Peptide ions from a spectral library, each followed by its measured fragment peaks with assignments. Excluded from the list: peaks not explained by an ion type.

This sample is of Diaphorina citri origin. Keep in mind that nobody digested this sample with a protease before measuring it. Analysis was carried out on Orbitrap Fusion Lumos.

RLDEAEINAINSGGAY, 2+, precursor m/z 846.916
136.076,"96" "Y immonium"
182.082,"47" "y1"
202.083,"46" "internal NS"
228.135,"15" "internal IN"
253.119,"25" "y2"
259.106,"7" "internal NSG"
273.120,"26" "internal SGGA"
299.172,"11" "internal INA"
310.143,"8" "y3"
316.126,"22" "internal NSGG"
367.164,"10" "y4"
385.220,"16" "b3"
454.192,"9" "y5"
471.239,"21" "b8(2+)"
506.758,"49" "b9(2+)"
514.265,"16" "b4"
563.304,"9" "b10(2+)"
568.237,"13" "y6"
585.303,"12" "b5"
663.841,"9" "b12(2+)"
686.347,"9" "a6"
714.344,"67" "b6"
799.438,"9" "a7"
827.429,"45" "b7"
913.482,"6" "a8"
941.471,"44" "b8"
984.514,"30" "a9"
1012.509,"100" "b9"
1097.598,"49" "a10"
1108.565,"6" "b10-17"
1125.595,"95" "b10"
1211.639,"8" "a11"
1239.635,"34" "b11"
1326.660,"10" "b12"
1383.696,"10" "b13"
1440.724,"9" "b14"
P(correct): 0.99

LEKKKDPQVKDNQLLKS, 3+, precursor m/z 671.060
101.072,"9" "Q immonium"
215.139,"50" "a2"
216.137,"19" "y2-18"
217.120,"19" "y2-17"
234.145,"100" "y2"
243.135,"16" "b2"
325.190,"17" "internal PQV"
347.232,"17" "y3"
372.226,"22" "internal KKD"
499.331,"18" "b4"
500.325,"30" "internal KKKD"
568.310,"17" "internal PQVKD"
627.417,"9" "b5"
635.366,"39" "y11(2+)"
712.401,"33" "b12(2+)"
724.449,"29" "b6-18"
742.445,"66" "b6"
767.930,"20" "b13-17(2+)"
776.426,"28" "b13(2+)"
817.451,"16" "y7"
832.978,"27" "b14(2+)"
833.483,"31" "b14(2+) iso1"
889.517,"19" "b15(2+)"
945.544,"20" "y8"
1269.721,"9" "y11"
P(correct): 0.99

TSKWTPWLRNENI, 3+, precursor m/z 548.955
102.055,"46" "E immonium"
132.102,"66" "y1"
159.092,"97" "b3(2+)"
161.093,"30" "a2"
189.086,"32" "b2"
229.119,"23" "y2-17"
317.182,"32" "b3"
503.260,"59" "b4"
586.304,"41" "b5-18"
604.309,"100" "b5"
627.328,"29" "y5-18"
628.306,"58" "y5-17"
645.329,"35" "y5"
700.365,"62" "b11(2+)"
741.387,"53" "y6-17"
748.877,"30" "b12-17(2+)"
757.377,"70" "b12(2+)"
927.475,"25" "y7-17"
P(correct): 0.99

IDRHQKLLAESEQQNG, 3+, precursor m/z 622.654
101.071,"50" "Q immonium"
102.055,"20" "E immonium"
110.071,"17" "H immonium"
173.056,"37" "y2-17"
190.082,"41" "y2"
300.131,"14" "y3-18"
301.116,"16" "y3-17"
446.264,"21" "b7(2+)"
502.805,"23" "b8(2+)"
522.279,"22" "b4"
538.320,"29" "b9(2+)"
602.841,"60" "b10(2+)"
637.355,"31" "b11-18(2+)"
646.359,"58" "b11(2+)"
650.343,"23" "b5"
701.875,"35" "b12-18(2+)"
710.881,"100" "b12(2+)"
765.907,"27" "b13-18(2+)"
774.906,"79" "b13(2+)"
830.436,"17" "b14-17(2+)"
838.939,"40" "b14(2+)"
891.517,"14" "b7"
1004.610,"15" "b8"
P(correct): 0.99

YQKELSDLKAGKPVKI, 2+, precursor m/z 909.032
136.075,"90" "Y immonium"
197.129,"8" "internal PV"
260.197,"71" "y2"
275.104,"26" "b2-17"
292.129,"100" "b2"
325.226,"21" "internal KPV"
385.257,"10" "internal KAGK"
420.225,"21" "b3"
456.317,"72" "y4"
531.259,"11" "b4-18"
549.263,"61" "b4"
584.419,"9" "y5"
641.437,"10" "y6"
662.356,"30" "b5"
712.475,"32" "y7"
763.470,"59" "y14(2+)"
779.433,"8" "b14(2+)"
840.578,"19" "y8"
843.489,"33" "b15(2+)"
847.391,"37" "b7-17"
864.415,"20" "b7"
900.533,"10" "precursor-17(2+)"
953.655,"25" "y9"
977.492,"20" "b8"
1068.690,"7" "y10"
1105.571,"8" "b9"
1155.721,"46" "y11"
1158.614,"10" "b10-18"
1176.623,"10" "b10"
1268.792,"36" "y12"
1361.747,"28" "b12"
1397.837,"30" "y13"
1525.949,"20" "y14"
P(correct): 0.99

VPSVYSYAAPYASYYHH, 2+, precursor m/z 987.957
110.071,"52" "H immonium"
136.075,"50" "Y immonium"
156.077,"44" "y1"
167.082,"12" "internal PS-18"
169.097,"11" "internal AP"
169.134,"27" "a2"
185.092,"29" "internal PS"
197.128,"28" "b2"
240.136,"10" "internal AAP"
261.125,"6" "internal PY"
266.150,"71" "b3-18"
275.125,"46" "y2-18"
284.160,"88" "b3"
293.136,"35" "y2"
301.129,"9" "internal YH"
322.142,"11" "internal SYA"
332.160,"19" "internal APY"
355.234,"25" "a4"
365.218,"22" "b4-18"
383.230,"28" "b4"
447.224,"31" "internal PSVY"
456.199,"18" "y3"
485.206,"10" "internal YSYA"
518.301,"18" "a5"
534.257,"11" "internal PSVYS"
546.298,"11" "b5"
615.316,"11" "b6-18"
619.269,"11" "y4"
706.301,"25" "y5"
777.335,"13" "y6"
867.430,"6" "b8"
938.454,"14" "b9"
1037.446,"100" "y8"
1108.489,"40" "y9"
1179.516,"39" "y10"
1342.582,"17" "y11"
1429.619,"32" "y12"
1592.691,"25" "y13"
P(correct): 0.99